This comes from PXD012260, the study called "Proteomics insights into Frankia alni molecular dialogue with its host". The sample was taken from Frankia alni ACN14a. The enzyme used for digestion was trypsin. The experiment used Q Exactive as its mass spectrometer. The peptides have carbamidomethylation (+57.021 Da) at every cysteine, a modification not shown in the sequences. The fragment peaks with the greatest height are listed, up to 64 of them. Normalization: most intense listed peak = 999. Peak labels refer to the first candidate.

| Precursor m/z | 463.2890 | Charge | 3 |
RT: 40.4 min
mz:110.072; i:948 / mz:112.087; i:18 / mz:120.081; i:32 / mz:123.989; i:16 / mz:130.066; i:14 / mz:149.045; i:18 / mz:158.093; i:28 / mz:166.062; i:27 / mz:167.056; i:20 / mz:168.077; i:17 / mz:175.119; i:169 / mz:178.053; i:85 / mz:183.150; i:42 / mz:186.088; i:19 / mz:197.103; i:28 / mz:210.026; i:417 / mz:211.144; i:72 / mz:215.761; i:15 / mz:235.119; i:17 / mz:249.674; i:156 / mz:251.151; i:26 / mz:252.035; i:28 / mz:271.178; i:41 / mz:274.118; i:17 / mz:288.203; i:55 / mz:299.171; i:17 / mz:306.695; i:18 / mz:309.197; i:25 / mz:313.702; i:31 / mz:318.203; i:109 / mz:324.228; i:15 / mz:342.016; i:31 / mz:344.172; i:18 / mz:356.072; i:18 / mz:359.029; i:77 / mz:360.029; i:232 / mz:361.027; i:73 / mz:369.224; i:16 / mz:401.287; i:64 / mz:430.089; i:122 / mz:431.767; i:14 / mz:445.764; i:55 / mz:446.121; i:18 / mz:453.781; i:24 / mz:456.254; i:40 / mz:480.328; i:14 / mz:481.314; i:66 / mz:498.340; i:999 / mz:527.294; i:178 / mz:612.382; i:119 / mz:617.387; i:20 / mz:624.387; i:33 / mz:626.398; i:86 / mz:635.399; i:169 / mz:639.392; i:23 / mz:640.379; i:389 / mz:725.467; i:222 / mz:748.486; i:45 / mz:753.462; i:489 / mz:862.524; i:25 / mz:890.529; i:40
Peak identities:
* 175.119 = y(1)
* 288.203 = y(2)
* 401.287 = y(3)
* 498.340 = y(4)
* 249.674 = y(4)++
* 635.399 = y(5)
* 318.203 = y(5)++
* 748.486 = y(6)
* 456.254 = b(4)
* 527.294 = b(5)
* 640.379 = b(6)
* 753.462 = b(7)
* 890.529 = b(8)
* 445.764 = b(8)++
* 158.093 = y(1)-NH3
* 271.178 = y(2)-NH3
* 480.328 = y(4)-H2O
* 481.314 = y(4)-NH3
* 197.103 = b(2)-NH3
* 612.382 = a(6)
* 725.467 = a(7)
* 862.524 = a(8)
* 183.150 = int PL-CO
* 211.144 = int PL
* 235.119 = int HP
* 251.151 = int IH
* 324.228 = int PLI
* 110.072 = H immonium
* 112.087 = R-NH3 immonium
Ranking: {"GRLEAIIHPLIR": "99%"}
Formula: C63H110N20O15
Matched intensity: 74%
Bond coverage: 8 of 11
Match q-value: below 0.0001
Protein match: Dephospho-CoA kinase (coaE, Q0RGY5)
Residues: 78-89
Species: Frankia alni
Stretches of unproven order: G1-E4